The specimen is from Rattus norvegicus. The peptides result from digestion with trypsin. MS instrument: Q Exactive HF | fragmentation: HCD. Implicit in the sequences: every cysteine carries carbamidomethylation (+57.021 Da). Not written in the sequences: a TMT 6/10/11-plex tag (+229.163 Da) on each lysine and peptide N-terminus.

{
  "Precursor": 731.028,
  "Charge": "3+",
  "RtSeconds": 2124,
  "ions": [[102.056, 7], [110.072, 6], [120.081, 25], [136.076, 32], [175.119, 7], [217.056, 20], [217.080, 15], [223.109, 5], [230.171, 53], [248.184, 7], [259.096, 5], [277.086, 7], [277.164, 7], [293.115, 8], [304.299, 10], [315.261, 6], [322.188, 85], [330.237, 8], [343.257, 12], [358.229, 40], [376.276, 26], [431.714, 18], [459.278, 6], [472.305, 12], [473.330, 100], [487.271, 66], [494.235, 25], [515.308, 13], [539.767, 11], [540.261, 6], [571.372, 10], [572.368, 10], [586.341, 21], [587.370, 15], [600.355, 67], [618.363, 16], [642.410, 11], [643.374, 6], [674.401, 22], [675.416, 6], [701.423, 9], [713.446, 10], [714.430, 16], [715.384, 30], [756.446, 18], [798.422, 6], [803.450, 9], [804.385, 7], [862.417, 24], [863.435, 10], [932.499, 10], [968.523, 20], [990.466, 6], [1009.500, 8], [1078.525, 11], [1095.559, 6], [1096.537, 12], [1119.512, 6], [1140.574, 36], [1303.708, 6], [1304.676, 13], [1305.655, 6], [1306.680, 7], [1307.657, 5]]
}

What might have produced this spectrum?
GEVAEM[Oxidation]FSYEESNPK
Est. probability: 99%
Other candidates: nothing close

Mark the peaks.
376.276 → y1
473.330 → y2
587.370 → y3
674.401 → y4
803.450 → y5
932.499 → y6
1095.559 → y7
515.308 → b3
586.341 → b4
715.384 → b5
862.417 → b6
1009.500 → b7
1096.537 → b8
539.767 → y7-NH3(2+)
798.422 → b6-CH4SO
1078.525 → b8-H2O
102.056 → imm(E)
120.081 → imm(F)
136.076 → imm(Y)
230.171 → cleaved tag

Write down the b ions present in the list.
b3, b4, b5, b6, b7 and b8.

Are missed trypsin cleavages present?
No missed sites.